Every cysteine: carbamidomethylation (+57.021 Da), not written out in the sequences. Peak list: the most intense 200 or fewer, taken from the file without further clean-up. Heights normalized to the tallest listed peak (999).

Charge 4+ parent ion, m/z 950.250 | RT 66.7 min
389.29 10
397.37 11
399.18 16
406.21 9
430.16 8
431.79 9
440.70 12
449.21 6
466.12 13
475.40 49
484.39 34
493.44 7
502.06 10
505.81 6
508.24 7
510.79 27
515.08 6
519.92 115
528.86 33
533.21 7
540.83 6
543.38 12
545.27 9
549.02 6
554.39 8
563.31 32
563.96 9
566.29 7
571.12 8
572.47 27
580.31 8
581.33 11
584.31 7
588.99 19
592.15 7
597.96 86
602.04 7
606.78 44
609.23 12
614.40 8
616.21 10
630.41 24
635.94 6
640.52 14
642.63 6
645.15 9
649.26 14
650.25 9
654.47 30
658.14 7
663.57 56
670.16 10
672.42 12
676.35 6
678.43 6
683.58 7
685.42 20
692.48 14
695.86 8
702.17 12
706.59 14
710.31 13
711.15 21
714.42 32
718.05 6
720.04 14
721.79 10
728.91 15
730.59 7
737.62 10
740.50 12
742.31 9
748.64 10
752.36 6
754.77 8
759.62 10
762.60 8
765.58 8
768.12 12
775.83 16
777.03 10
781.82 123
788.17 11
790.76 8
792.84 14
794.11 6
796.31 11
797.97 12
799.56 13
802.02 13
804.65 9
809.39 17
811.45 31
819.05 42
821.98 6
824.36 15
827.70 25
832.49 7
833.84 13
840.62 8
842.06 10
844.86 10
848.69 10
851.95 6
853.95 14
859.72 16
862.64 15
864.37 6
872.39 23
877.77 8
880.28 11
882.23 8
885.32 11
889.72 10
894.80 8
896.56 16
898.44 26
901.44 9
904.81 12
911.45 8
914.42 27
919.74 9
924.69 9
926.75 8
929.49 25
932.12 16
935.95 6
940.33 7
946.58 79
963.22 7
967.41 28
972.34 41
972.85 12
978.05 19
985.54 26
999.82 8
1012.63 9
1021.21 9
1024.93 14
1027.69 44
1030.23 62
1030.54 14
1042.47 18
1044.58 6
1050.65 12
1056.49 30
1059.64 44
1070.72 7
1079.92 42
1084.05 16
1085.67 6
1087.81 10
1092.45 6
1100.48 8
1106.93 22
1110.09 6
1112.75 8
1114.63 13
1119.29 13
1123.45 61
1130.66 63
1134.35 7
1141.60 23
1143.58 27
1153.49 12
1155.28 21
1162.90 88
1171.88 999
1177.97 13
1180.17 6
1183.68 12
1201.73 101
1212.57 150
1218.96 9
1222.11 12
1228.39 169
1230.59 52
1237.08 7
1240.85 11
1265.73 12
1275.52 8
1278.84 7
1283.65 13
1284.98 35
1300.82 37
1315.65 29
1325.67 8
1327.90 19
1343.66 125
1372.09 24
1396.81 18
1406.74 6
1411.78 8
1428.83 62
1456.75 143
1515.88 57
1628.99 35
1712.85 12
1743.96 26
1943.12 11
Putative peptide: RSYTTTTSSASSLLPSVDSLDLSQVAAISNDLKTIR
Certainty: 0.99
Runners-up: none in contention
Mods: none
Molecular formula: C161H273N45O60
Calculated mass: 3796.9694 Da
Share of listed intensity explained: 54%
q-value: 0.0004
Source protein: Neurofilament light polypeptide (NEFL, A0ABM5EP57)
Precursor neutral mass: 3796.971 Da
Order not fixed by the main ion series: R1-T7, P15-L20, S29-D31, L32-R36
Ion assignments: 1171.88 (y22++), 1228.39 (y23++), 1212.57 (b12-H2O), 1456.75 (b14), 1343.66 (b13), 781.82 (y22+++), 519.92 (b10-H2O++), 1201.73 (y11), 1162.90 (y22-H2O++), 946.58 (y8), 1130.66 (y10), 1428.83 (y13), 1515.88 (y14), 1230.59 (b12), 1059.64 (y9), 1300.82 (y12), 1284.98 (y24++), 1628.99 (y15), 528.86 (b10++), 811.45 (b7), 1056.49 (b10), 1315.65 (a13), 1143.58 (b11), 572.47 (b11++), 985.54 (b9), 1743.96 (y16), 898.44 (b8), 929.49 (y8-NH3), 630.41 (y5)

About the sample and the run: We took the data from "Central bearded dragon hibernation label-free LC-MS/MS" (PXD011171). Sample source (organism): Pogona vitticeps. Protease: trypsin. Acquisition was done on Orbitrap Fusion Lumos. Fragment masses are of low resolution, good to about 0.5 m/z.